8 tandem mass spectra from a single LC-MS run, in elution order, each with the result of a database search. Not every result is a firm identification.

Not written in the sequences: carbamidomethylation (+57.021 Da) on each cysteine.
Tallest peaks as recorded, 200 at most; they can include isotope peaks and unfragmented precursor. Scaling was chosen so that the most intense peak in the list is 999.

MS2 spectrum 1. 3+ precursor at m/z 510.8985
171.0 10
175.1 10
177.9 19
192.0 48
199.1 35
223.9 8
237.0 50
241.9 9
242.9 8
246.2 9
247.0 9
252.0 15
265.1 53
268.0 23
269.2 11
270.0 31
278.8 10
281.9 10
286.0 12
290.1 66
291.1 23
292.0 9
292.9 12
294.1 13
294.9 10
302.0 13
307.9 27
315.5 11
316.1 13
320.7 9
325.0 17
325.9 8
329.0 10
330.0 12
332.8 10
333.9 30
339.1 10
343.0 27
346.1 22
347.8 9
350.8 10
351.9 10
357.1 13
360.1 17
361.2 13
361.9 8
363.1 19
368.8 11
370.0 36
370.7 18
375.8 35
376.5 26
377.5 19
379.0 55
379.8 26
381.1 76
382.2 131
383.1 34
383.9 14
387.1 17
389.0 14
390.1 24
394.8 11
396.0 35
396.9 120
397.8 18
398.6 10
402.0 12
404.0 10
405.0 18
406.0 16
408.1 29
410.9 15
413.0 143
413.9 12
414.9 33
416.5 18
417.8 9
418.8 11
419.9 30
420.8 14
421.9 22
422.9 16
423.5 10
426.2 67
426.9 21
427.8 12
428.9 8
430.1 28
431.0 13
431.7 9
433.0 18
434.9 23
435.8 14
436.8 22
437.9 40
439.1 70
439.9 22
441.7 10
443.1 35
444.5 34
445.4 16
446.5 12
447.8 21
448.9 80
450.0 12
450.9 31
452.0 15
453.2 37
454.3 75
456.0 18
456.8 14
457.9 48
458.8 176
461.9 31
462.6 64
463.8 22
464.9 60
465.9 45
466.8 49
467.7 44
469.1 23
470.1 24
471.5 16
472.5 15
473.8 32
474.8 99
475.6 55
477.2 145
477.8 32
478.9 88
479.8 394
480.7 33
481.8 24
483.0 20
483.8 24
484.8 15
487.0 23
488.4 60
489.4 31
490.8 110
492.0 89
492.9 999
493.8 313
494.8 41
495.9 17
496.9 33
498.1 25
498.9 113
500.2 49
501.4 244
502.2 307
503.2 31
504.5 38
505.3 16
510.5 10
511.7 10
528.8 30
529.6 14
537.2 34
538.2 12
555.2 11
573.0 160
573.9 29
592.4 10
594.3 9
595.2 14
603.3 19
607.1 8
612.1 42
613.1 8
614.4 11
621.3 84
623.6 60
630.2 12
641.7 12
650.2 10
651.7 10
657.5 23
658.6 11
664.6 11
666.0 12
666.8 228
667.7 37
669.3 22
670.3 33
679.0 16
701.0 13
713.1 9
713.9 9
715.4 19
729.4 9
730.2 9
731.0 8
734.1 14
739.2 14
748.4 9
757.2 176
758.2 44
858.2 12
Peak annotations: 199.1 = b(2), 290.1 = y(2), 479.8 = y(8)++, 490.8 = b(10)-H2O++, 573.0 = y(10)++, 621.3 = b(12)++, 666.8 = y(12)++, 670.3 = b(7)
Matches:
- TPSTADPCAPKDN(deam)R (very weak)

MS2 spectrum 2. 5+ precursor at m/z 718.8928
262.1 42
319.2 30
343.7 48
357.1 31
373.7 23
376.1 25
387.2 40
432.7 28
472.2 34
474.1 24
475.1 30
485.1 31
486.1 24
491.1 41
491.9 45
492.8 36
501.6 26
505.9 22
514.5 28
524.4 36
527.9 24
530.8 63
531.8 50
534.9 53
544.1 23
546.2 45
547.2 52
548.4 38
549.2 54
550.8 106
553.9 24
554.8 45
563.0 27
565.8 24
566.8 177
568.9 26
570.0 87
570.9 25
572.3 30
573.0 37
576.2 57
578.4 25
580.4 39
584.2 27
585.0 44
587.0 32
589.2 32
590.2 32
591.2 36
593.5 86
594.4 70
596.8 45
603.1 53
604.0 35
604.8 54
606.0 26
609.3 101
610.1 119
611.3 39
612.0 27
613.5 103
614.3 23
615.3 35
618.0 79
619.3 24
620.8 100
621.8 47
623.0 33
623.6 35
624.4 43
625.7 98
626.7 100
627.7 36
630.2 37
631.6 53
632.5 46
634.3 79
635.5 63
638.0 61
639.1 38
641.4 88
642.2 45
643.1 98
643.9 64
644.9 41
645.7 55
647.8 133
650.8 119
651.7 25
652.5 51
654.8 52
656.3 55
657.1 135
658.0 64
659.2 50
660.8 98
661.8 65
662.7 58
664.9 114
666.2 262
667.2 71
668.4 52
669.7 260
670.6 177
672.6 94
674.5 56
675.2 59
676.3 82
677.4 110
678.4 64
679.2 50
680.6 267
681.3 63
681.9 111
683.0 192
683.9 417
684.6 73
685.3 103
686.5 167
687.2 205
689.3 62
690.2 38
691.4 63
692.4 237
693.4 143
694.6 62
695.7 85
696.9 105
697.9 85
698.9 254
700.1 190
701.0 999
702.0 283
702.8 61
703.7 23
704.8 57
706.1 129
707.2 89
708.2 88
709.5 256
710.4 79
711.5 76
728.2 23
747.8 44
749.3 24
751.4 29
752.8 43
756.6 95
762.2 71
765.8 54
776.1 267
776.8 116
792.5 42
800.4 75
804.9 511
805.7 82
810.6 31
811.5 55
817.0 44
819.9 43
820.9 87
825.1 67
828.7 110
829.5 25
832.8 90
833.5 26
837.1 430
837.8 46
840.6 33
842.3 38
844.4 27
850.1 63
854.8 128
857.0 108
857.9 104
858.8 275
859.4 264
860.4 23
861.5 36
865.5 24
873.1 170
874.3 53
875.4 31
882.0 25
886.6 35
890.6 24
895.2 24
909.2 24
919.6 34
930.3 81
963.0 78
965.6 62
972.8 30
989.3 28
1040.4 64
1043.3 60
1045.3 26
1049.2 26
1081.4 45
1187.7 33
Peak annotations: 547.2 = b(6), 686.5 = y(6)
Matches:
- TGSEDGCCGHGEADREGASYYNGPGGYVHGTESR at M+1 (very weak)

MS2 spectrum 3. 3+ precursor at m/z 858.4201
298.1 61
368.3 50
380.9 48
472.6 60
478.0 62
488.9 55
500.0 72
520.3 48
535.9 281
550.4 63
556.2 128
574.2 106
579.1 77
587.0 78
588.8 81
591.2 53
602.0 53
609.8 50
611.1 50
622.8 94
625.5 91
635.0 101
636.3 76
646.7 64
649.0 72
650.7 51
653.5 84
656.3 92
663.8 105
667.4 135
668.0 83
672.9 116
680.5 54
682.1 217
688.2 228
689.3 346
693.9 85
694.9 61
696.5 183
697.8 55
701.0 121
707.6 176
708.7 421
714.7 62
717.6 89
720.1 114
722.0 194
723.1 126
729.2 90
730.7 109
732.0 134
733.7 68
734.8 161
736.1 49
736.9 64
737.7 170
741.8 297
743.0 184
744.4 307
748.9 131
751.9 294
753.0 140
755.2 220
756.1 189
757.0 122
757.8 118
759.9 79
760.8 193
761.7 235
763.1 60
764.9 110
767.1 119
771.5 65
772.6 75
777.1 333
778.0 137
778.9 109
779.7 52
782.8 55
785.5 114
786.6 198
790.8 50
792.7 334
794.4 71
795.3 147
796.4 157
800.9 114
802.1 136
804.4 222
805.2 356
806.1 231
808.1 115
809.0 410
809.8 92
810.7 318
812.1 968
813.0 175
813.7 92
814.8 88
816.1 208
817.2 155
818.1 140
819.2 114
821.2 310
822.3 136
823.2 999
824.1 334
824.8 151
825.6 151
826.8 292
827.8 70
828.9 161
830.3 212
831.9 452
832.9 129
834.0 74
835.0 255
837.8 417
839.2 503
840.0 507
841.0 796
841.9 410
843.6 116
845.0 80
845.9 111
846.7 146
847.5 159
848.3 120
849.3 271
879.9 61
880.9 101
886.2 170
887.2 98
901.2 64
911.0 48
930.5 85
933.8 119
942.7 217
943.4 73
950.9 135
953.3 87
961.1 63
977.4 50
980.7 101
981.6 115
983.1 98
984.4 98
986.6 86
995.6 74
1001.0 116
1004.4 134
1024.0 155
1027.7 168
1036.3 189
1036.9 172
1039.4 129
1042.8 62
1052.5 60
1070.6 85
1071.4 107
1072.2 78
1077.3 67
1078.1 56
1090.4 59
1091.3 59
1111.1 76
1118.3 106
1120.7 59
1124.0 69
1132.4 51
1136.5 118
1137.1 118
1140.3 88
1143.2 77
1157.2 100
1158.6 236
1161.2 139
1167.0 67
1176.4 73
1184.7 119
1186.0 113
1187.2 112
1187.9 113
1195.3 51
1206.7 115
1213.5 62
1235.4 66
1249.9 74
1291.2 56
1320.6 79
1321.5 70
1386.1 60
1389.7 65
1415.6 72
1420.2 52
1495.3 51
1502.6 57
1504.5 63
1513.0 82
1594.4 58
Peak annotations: none
Matches: unidentified

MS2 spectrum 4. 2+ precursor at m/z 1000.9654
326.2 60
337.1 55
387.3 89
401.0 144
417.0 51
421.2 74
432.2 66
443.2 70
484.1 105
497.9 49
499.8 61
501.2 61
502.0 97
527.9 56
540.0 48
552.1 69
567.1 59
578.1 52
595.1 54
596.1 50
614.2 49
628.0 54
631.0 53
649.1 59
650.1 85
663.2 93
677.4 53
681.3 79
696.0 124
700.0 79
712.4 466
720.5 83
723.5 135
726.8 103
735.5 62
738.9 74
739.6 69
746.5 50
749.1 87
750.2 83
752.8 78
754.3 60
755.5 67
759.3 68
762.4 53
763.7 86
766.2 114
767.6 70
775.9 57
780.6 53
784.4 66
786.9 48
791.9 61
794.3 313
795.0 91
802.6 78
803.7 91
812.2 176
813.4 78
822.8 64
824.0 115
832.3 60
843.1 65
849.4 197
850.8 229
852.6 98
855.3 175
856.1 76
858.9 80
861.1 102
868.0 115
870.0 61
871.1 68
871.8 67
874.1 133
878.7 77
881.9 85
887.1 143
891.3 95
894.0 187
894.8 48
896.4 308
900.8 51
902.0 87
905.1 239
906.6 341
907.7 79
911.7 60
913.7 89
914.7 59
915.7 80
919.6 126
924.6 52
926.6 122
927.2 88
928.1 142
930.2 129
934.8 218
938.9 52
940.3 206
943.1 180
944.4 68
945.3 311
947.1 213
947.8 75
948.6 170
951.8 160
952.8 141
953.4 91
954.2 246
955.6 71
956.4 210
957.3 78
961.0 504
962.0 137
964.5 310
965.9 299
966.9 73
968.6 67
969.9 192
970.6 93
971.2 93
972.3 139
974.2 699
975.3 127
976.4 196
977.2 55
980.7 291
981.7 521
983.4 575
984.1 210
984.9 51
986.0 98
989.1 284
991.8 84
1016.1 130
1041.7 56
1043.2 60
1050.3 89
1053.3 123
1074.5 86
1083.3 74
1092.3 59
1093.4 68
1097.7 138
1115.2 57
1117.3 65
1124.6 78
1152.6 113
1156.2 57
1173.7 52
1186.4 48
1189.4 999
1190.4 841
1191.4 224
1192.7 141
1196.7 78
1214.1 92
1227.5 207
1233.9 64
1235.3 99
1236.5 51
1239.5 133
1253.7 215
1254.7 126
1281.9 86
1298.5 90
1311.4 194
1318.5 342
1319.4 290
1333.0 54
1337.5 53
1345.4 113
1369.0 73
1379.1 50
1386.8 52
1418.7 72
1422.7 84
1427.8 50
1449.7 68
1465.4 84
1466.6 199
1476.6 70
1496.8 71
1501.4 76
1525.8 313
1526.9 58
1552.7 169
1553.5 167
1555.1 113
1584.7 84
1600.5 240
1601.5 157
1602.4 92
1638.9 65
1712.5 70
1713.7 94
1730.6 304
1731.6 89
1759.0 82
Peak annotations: 401.0 = y(3), 421.2 = a(4), 663.2 = y(5), 794.3 = b(7)-H2O, 812.2 = b(7), 832.3 = y(7)-NH3, 849.4 = y(7), 891.3 = b(8)-H2O, 991.8 = precursor-H2O++, 1092.3 = y(9), 1189.4 = y(10), 1190.4 = y(10) isotope, 1318.5 = y(11), 1319.4 = y(11) isotope, 1465.4 = y(12), 1501.4 = b(13), 1552.7 = y(13), 1553.5 = y(13) isotope, 1600.5 = b(14), 1601.5 = b(14) isotope, 1712.5 = b(15)-NH3
Matches:
- ATLYSFEPDQEGYVQ(deam)PR (strong)

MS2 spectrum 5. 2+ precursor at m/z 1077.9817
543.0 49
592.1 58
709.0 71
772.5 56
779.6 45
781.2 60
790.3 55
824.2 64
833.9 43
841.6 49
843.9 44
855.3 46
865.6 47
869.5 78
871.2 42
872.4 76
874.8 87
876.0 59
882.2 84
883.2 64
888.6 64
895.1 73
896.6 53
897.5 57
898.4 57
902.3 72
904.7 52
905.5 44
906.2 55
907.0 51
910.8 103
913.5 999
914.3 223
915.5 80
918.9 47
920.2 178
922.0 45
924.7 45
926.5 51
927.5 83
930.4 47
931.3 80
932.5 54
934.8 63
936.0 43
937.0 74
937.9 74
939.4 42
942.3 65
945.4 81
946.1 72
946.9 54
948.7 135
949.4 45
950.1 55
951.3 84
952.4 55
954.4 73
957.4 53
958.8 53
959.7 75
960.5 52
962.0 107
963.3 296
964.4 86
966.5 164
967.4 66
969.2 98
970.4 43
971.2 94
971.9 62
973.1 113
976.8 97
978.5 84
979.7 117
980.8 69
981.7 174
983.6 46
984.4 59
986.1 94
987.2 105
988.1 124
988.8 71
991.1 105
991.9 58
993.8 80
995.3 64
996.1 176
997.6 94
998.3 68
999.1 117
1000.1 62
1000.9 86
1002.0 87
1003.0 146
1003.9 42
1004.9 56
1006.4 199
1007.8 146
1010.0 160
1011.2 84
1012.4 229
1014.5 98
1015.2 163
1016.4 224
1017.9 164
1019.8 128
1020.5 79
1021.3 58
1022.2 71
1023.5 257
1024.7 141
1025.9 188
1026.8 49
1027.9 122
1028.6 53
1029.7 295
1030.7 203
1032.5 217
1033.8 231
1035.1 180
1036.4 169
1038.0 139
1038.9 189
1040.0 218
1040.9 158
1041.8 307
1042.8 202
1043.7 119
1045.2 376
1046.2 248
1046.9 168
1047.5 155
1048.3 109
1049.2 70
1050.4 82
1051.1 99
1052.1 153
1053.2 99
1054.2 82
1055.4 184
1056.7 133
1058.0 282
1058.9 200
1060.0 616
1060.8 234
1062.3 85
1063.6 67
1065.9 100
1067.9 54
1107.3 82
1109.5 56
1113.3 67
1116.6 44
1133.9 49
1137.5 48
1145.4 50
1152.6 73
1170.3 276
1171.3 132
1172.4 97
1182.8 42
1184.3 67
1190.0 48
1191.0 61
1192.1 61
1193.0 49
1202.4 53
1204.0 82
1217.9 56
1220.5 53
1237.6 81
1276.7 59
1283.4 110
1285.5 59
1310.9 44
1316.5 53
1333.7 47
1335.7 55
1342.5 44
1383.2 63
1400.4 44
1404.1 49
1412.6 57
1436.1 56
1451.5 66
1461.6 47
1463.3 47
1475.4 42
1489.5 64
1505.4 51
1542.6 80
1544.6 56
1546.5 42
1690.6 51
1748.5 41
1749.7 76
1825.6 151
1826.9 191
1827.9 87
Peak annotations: 592.1 = y(6), 869.5 = y(8), 913.5 = y(16)++, 966.5 = b(9)-H2O, 967.4 = b(9)-H2O isotope, 984.4 = b(9), 998.3 = y(9), 1023.5 = b(10)-H2O, 1024.7 = b(10)-H2O isotope, 1041.8 = y(19)++ or b(10), 1170.3 = y(11), 1171.3 = y(11) isotope, 1283.4 = y(12), 1285.5 = b(12), 1542.6 = y(14), 1544.6 = b(14)-H2O, 1825.6 = y(16)
Matches:
- AASVPWCVIGDENYGEGSSR at M+1 (moderate)

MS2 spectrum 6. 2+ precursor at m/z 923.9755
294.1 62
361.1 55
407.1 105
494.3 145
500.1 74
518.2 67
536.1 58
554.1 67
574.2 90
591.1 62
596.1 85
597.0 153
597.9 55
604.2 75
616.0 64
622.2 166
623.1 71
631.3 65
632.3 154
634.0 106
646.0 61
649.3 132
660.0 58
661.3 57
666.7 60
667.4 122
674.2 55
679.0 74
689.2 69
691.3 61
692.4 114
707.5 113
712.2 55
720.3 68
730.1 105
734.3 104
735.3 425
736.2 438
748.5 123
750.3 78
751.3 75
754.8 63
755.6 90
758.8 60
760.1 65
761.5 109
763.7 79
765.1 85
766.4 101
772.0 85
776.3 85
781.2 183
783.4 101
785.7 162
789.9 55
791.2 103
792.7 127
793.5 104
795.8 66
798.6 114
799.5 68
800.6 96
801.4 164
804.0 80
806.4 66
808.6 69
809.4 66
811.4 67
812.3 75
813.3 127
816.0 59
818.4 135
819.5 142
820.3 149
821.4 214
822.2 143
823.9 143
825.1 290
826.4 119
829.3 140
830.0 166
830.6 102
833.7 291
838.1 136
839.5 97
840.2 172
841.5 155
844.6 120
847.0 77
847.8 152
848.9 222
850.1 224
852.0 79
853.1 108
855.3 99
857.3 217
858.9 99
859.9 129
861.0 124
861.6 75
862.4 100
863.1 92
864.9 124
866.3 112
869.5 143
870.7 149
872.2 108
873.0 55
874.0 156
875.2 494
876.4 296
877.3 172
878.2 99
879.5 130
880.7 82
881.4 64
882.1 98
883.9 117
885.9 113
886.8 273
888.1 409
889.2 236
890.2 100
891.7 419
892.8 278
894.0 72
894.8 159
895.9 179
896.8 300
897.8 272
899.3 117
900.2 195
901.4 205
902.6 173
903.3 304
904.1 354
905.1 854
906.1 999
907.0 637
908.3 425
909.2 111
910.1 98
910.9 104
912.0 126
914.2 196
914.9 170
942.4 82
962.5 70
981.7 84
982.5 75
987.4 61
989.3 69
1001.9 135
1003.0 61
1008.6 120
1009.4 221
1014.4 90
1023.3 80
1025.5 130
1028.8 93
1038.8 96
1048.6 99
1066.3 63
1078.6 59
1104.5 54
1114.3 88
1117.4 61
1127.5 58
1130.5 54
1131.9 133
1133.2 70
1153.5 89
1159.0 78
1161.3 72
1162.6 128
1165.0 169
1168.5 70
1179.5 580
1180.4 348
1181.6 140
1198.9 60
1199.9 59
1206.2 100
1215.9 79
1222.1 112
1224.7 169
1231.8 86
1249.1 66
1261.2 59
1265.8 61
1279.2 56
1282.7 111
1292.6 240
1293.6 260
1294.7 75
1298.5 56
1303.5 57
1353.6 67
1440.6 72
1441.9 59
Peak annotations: 294.1 = y(2), 407.1 = b(4) or y(3), 494.3 = y(4), 536.1 = b(5)-H2O, 554.1 = b(5), 604.2 = y(5)-H2O, 622.2 = y(5), 623.1 = y(5) isotope, 735.3 = y(6), 806.4 = y(7), 820.3 = b(8)-H2O, 1008.6 = y(9), 1104.5 = y(10)-H2O, 1179.5 = y(11), 1180.4 = y(11) isotope, 1292.6 = y(12)
Matches:
- MSSTFIGNTTAIQSIFK at M+1 (weak)

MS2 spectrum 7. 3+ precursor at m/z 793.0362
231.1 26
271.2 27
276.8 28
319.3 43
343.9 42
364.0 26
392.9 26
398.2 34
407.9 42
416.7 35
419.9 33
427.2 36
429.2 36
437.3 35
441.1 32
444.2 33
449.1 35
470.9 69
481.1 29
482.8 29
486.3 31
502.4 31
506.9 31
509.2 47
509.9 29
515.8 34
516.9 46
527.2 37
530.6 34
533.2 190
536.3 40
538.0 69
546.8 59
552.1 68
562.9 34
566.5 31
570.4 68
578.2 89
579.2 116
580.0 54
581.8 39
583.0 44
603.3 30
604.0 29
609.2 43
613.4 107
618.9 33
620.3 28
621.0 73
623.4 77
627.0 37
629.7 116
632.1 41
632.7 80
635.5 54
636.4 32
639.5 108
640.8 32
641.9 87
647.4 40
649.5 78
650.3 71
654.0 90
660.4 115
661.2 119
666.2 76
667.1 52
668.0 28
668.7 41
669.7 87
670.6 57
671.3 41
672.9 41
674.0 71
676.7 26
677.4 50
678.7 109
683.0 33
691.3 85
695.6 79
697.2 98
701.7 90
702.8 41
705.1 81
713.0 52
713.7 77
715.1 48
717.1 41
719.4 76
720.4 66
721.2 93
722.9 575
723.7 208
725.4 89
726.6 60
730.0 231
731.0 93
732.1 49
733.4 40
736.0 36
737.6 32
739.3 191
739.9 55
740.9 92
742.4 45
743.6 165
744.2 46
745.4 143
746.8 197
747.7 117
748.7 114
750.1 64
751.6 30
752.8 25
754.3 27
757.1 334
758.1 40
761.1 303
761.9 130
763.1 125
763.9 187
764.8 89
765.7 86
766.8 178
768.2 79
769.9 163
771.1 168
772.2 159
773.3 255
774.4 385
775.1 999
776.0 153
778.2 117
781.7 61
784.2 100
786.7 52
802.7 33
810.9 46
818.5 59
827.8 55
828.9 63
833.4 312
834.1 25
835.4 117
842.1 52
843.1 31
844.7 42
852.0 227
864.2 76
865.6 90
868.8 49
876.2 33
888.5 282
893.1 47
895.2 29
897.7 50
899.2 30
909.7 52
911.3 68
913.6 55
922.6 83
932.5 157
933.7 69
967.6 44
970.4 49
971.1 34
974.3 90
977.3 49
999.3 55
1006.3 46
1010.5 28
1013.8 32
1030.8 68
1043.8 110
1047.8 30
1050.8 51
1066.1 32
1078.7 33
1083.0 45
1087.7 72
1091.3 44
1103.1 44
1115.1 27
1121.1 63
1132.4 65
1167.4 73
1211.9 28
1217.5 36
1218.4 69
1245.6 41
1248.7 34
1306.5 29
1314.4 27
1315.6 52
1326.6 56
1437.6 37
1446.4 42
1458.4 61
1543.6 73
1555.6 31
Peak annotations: 578.2 = y(5), 649.5 = y(6), 722.9 = b(11)++, 833.4 = y(8) or y(15)++, 888.5 = y(16)-H2O++, 932.5 = y(9), 933.7 = y(9) isotope, 1217.5 = b(9), 1543.6 = b(12)
Matches:
- CDCFELDYNNLVIAANFLGK at M+1 (strong)

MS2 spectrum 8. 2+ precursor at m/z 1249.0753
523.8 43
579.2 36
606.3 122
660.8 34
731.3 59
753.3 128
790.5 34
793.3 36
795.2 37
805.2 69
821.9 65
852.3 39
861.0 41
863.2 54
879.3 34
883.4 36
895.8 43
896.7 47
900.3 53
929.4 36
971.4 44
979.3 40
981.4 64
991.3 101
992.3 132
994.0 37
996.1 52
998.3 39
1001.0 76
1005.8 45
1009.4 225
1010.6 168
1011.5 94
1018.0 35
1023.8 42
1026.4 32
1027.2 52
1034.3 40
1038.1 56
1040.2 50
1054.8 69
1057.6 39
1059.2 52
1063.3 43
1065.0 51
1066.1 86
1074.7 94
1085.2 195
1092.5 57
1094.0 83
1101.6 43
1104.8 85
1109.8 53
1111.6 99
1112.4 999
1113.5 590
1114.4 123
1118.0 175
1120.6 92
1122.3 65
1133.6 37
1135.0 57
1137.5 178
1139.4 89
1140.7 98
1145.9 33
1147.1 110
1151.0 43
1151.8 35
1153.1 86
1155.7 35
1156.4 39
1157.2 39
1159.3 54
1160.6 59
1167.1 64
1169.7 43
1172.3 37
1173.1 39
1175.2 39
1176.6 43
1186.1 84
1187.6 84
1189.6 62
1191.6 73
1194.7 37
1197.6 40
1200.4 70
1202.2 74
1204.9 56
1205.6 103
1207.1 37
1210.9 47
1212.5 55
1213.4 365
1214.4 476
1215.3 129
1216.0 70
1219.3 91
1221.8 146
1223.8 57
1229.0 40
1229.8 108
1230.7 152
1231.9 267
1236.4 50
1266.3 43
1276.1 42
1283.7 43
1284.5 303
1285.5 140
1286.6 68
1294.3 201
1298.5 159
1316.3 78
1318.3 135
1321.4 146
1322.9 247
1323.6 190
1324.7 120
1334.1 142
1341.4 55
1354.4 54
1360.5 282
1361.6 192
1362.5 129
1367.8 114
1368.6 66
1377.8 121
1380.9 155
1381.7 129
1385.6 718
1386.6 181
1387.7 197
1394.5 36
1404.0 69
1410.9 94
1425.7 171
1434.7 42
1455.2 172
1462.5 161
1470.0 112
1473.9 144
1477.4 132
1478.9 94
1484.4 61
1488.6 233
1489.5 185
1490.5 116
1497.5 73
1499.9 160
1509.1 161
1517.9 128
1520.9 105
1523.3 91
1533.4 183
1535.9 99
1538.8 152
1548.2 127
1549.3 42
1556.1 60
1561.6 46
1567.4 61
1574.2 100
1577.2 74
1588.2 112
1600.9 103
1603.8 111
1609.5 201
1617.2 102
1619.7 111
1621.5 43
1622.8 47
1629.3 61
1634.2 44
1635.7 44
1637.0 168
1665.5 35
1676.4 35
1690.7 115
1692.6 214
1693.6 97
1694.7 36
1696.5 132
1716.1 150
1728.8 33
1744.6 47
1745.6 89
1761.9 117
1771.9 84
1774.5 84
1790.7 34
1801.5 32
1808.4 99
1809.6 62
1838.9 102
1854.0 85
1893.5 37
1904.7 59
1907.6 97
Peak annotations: 606.3 = y(5), 753.3 = y(6), 805.2 = b(7), 900.3 = y(7), 981.4 = a(9), 991.3 = b(9)-H2O, 992.3 = b(9)-NH3, 998.3 = y(8)-NH3, 1009.4 = b(9), 1074.7 = y(18)++, 1112.4 = y(9), 1113.5 = y(9) isotope, 1137.5 = b(10), 1213.4 = y(10), 1284.5 = b(11), 1285.5 = b(11) isotope, 1360.5 = y(11), 1361.6 = y(11) isotope, 1385.6 = b(12), 1386.6 = b(12) isotope, 1488.6 = y(12), 1489.5 = y(12) isotope, 1635.7 = y(13), 1692.6 = y(14), 1693.6 = y(14) isotope, 1744.6 = b(15), 1790.7 = y(15)-NH3
Matches:
- DAYQLVN(deam)GFQFTPDFFCASLR (moderate)

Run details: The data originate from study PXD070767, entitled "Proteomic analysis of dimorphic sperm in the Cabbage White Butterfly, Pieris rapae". Organism: Pieris rapae rapae. Experimental condition: health: wild-caught adult male. The protease used was trypsin. MS2 spectra: CID, acquired on Orbitrap Fusion Lumos. Low-resolution MS/MS; allow 0.5 m/z on fragment masses.